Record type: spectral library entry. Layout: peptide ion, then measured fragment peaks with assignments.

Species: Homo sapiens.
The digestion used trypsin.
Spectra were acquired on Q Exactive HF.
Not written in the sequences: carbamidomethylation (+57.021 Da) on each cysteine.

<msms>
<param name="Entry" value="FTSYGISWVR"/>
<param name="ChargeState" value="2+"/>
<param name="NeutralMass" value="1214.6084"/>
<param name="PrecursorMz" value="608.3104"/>
<MZ>120.081 967.498 717.403 176.107 301.187 221.128 136.076 880.466 547.298 175.119 272.173 159.092 231.113 223.107 786.407 914.468 255.148 185.128 1068.544 129.102 249.123 318.144 802.440 660.383 130.065 157.134 147.113 687.414 242.150 552.332 185.092 177.102 277.118 251.102 170.060 288.203 205.097 143.118 201.123 200.142 1029.570 551.328 300.134 460.266 574.331 196.973 161.092 728.405 167.081 173.128 308.124 329.161 299.172 171.076 130.086 196.983 133.060 116.071 283.142 257.161 897.445 274.118 729.392 171.113 227.103 189.087 187.086 300.170 201.087 385.256 203.118 215.139 229.118 141.102 286.155 272.124 128.150 937.487 173.092 266.150 1028.546 336.119 186.091 143.081 1078.533 695.337 1193.222 279.098 219.097 158.092 254.150 204.133 211.107 543.187 714.431 949.485 286.103 110.071 400.256 448.229</MZ>
<I>100 76 68 48 38 36 36 31 29 28 27 26 24 20 18 17 16 14 14 14 13 13 12 12 12 12 11 11 11 11 10 10 9 9 8 8 8 8 8 8 8 8 7 7 7 6 4 4 4 4 4 4 4 4 4 4 4 4 4 4 4 4 4 4 3 3 3 3 3 3 3 3 3 3 3 3 3 3 3 3 3 3 3 3 3 3 3 3 3 3 2 2 2 2 2 2 2 2 2 2</I>
<ion>"imm. F" "y8" "y6" "" "" "a2" "imm. Y" "y7" "y4" "y1" "" "imm. W" "b2-H2O" "int(SY-CO)" "" "" "" "" "y9" "" "b2" "b3-H2O" "" "y5" "" "" "" "" "" "" "" "" "" "int(SY)" "" "" "" "int(GI-CO)" "int(IS)" "" "" "" "" "y3" "" "" "int(TS-CO)" "" "" "int(IS-CO)" "int(SYG)" "" "" "int(TS-H2O)" "" "" "" "" "" "y2-NH3" "" "int(SW)" "" "int(GI)" "" "int(TS)" "" "" "" "" "" "" "" "" "int(WV)" "" "" "" "" "" "" "" "" "" "" "" "" "" "" "y1-NH3" "" "" "" "" "" "y8-H2O" "" "" "" ""</ion>
</msms>
Estimated probability: 99%

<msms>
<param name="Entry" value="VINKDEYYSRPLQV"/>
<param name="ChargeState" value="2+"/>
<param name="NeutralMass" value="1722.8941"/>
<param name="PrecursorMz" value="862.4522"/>
<MZ>1269.614 185.165 226.119 1154.589 129.103 1025.544 243.146 749.794 228.135 1511.755 359.193 699.418 213.160 209.092 717.793 1397.706 756.380 307.144 456.282 198.124 358.173 339.203 699.361 198.353 327.203 229.119 340.163 570.326 110.072 133.043 492.223 612.386 136.076 246.145 943.363 798.479 184.108 147.113 1252.595 1399.729 225.135 1137.578 126.055 701.269 1056.480 747.867 254.113 341.147 168.066 266.113 458.257 472.253 309.156 212.103 211.145 262.140 221.570 185.093 283.176 380.232 127.087 115.087</MZ>
<I>100 75 71 71 58 55 52 38 31 30 29 25 25 23 23 20 20 19 18 16 16 16 15 14 13 9 8 8 8 8 7 7 7 6 6 6 6 6 6 5 5 5 5 5 5 5 5 5 4 4 4 4 4 4 4 4 4 4 4 4 4 4</I>
<ion>"y10" "a2" "" "y9" "" "y8" "int(NK)" "" "y2-H2O" "y12" "" "y6" "b2" "" "" "y11" "y12^2+" "" "y4" "" "int(NKD)" "int(PLQ)" "b6" "" "b3" "y2-NH3" "" "b5" "" "" "" "y5" "imm. Y" "y2" "" "" "" "" "y10-NH3" "" "" "" "" "" "" "y12-NH3^2+" "" "" "" "" "" "" "" "" "int(PL)" "" "" "" "" "" "" ""</ion>
</msms>
Estimated probability: 99%

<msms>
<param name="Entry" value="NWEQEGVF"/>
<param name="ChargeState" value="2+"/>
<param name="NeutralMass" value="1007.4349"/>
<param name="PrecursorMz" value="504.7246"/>
<MZ>120.081 166.086 136.076 301.130 273.134 240.098 430.173 159.092 258.108 130.065 284.103 129.102 315.130 558.229 263.139 149.060 156.077 426.162 352.134 241.082 201.124 727.273 243.109 253.118 205.064 298.104 187.072 169.076 265.155 369.141 409.136 256.108 129.066 130.050 744.295 274.187 131.049 212.103 447.199 229.155 710.243 726.286 413.147 175.119 369.177 598.227 124.040 188.038 352.113 283.119 288.135 183.113 301.115 247.109 297.119</MZ>
<I>100 62 23 11 11 9 9 8 6 6 6 5 5 5 4 3 3 3 3 3 3 3 3 3 3 3 3 2 2 2 2 2 2 2 2 2 2 2 2 2 2 2 2 2 2 2 2 2 2 2 2 2 1 1 1</I>
<ion>"imm. F" "y1" "" "b2" "a2" "int(EQ-H2O)" "b3" "imm. W" "int(EQ)" "" "b2-NH3" "" "int(QEG)" "b4" "" "" "" "" "" "" "" "b6-NH3" "" "" "" "" "int(EG)" "" "y2" "" "" "" "" "" "b6" "" "" "" "" "" "" "b6-H2O" "b3-NH3" "" "" "" "" "" "" "b2-H2O" "" "" "" "" "int(QEG-H2O)"</ion>
</msms>
Estimated probability: 95%

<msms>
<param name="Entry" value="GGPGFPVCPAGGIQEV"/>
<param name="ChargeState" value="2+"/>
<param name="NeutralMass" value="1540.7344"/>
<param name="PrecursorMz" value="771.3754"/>
<MZ>388.199 229.119 416.193 172.108 273.135 159.092 1054.475 1239.533 474.232 810.364 269.125 175.119 183.113 301.130 1053.465 809.363 357.182 357.156 118.087 130.065 258.109 524.284 120.081 155.082 371.173 396.225 752.388 212.104 639.293 605.272 811.357 528.260 368.229 241.082 744.351 256.108 584.321 283.141 653.327 556.256 880.438 136.076 724.384 1126.558 142.062 930.435 1238.525 115.087 284.104 274.156 612.317 1182.505 525.251 457.206 329.129 375.189 1052.463 169.076 997.448 1167.561 240.099 289.097 1009.482 684.314 242.150 228.135 200.140 996.443 995.447 314.151 132.081 247.129 133.043 754.337 398.182 143.118 386.150 169.134 217.098 331.177 302.151 443.171 226.119 658.305 813.364 350.151 394.173 213.088 197.129 498.274 582.272 576.225 1111.540 1036.471 241.130 244.109 322.156 311.173 230.113 356.194</MZ>
<I>100 98 80 79 77 69 67 64 59 56 52 49 46 44 43 42 41 41 37 37 34 31 30 29 26 25 25 25 24 24 24 23 23 23 22 22 22 20 20 20 20 19 19 19 19 19 18 18 18 17 17 17 16 16 16 16 16 14 14 13 12 12 12 12 12 12 11 11 11 11 11 11 11 11 10 10 10 10 10 10 10 10 10 10 9 9 9 9 9 9 6 6 6 6 6 6 5 5 5 5</I>
<ion>"a5" "y2-H2O" "b5" "" "" "" "b12" "" "" "" "b4" "" "" "" "" "" "y3-H2O" "" "y1" "" "" "int(PAGGIQ)" "imm. F" "" "" "int(PAGGI)" "y8-H2O" "b3" "" "" "" "" "" "" "" "" "a7" "int(PAGG)" "" "" "" "" "" "y11" "" "y9" "" "" "" "" "b7" "" "int(PVCPA)" "" "int(CPA)" "y3" "" "" "" "b13" "" "" "" "" "" "int(GGI)" "" "" "" "" "" "y2" "imm. C(cam)" "b8-H2O" "b5-H2O" "" "int(CPAG)" "" "" "" "int(PGF)" "" "int(PAG)" "int(PGFPVC)" "" "" "" "" "" "int(PGFPV)" "int(PVCPAG)" "" "" "b12-H2O" "a4" "" "" "" "" "int(GGIQ)"</ion>
</msms>
Estimated probability: 99%